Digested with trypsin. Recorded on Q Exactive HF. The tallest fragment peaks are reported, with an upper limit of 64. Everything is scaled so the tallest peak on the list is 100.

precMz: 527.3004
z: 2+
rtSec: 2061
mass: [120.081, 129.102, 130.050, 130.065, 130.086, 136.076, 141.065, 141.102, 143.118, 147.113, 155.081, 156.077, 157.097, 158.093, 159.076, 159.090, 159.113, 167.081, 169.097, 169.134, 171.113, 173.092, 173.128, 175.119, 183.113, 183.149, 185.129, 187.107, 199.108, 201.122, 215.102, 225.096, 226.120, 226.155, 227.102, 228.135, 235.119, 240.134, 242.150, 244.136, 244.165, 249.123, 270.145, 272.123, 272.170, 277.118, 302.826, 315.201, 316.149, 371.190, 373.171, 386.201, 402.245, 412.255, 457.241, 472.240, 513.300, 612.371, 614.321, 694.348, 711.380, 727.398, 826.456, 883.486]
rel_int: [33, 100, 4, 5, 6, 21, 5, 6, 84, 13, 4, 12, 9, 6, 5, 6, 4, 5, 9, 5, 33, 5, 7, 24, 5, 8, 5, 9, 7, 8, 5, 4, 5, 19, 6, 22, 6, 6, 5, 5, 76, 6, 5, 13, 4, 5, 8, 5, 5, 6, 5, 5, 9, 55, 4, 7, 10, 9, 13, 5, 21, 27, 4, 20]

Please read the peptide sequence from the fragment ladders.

Precursor at m/z 527.3004 and 2+, hence neutral mass 1052.586 Da.

The y ladder begins at 19.018 (water plus a proton) and is read from the C-terminus:
y1 147.113: +128.095 = K
y2 244.165: +97.052 = P
y3 315.201: +71.036 = A
y4 412.255: +97.054 = P
y5 513.300: +101.045 = T
y6 612.371: +99.071 = V
y7 727.398: +115.027 = D
y 883.486: +156.088 = possibly R, or G + V (order not shown)
Last y ion to MH+: 170.11 = possibly A + V, or G + L/I (order not shown)

The b series is read from the N-terminus and starts from a proton (1.007):
b2 171.113: +170.106 = possibly A + V, or G + L/I (order not shown)
b3 228.135: +57.022 = G

Joining the ladders at b 228.135 and y 727.398: 99.07 = V

Sequence with mass gaps: <gap 170.106>GVDVTPAPK.

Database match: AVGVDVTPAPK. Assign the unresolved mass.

Gap 170.106 -> AV (170.106)
The whole peptide comes to 1052.587 Da, against 1052.586 measured.

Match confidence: 99%
Interpreted peaks: y1-18 = 129.102; y1-17 = 130.086; int(PA-28) = 141.102; a2 = 143.118; y1 = 147.113; int(VG) = 157.097; int(PA) = 169.097; b2 = 171.113; int(VT-28) = 173.128; int(VT-18) = 183.113; int(VD-28) = 187.107; int(TP) = 199.108; int(VT) = 201.122; int(VD) = 215.102; y2-18 = 226.155; b3 = 228.135; y2 = 244.165; int(TPA) = 270.145; int(GVD) = 272.123; y3 = 315.201; int(DVT) = 316.149; int(VGVD) = 371.190; y4 = 412.255; y5 = 513.300; y6 = 612.371; y7 = 727.398; y9 = 883.486